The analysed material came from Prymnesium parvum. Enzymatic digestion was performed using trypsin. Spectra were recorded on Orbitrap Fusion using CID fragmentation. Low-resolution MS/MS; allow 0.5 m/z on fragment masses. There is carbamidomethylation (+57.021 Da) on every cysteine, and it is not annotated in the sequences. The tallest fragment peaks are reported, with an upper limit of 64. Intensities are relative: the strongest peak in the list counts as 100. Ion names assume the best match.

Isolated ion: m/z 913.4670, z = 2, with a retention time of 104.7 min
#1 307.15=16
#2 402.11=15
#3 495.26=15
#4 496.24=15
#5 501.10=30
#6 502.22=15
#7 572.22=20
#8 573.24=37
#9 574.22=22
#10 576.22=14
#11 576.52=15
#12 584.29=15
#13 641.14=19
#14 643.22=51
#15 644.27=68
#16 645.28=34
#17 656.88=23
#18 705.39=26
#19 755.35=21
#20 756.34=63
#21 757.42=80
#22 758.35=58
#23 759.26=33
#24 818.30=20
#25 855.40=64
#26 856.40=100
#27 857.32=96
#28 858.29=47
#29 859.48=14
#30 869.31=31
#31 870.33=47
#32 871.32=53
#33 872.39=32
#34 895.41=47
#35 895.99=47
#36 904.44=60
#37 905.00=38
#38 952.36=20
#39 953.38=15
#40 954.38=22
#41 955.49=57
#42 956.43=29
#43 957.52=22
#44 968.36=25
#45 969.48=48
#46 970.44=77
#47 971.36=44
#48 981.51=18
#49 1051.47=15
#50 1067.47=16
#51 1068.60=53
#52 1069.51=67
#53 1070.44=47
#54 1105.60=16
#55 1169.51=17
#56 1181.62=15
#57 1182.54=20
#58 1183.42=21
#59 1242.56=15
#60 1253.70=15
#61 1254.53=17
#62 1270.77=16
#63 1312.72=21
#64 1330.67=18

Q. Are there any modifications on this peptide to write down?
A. Modifications to report: none.

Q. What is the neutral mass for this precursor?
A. Computed: 1824.919 Da. Method: (m/z − 1.00728) × 2.

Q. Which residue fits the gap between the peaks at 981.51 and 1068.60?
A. Subtraction gives 87.09, which matches the residue mass of serine (S) (87.03).

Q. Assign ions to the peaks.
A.
576.22	y4
705.39	y5 +E
818.30	y6 +L
981.51	y7 +Y
1068.60	y8 +S
1169.51	y9 +T
1270.77	y10 +T
1051.47	y8-NH3
904.44	p-H2O^2+

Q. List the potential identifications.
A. ISELLTTSYLEQICR (near certain)

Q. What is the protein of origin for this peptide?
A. ABC1 atypical kinase-like domain-containing protein (AB1Y20_015467, A0AB34K1K6), residues 366 to 380.

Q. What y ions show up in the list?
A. y4, y5, y6, y7, y8, y9 and y10.

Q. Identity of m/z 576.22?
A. m/z 576.22 is y4: the last 4 residues (QICR), charge 1+.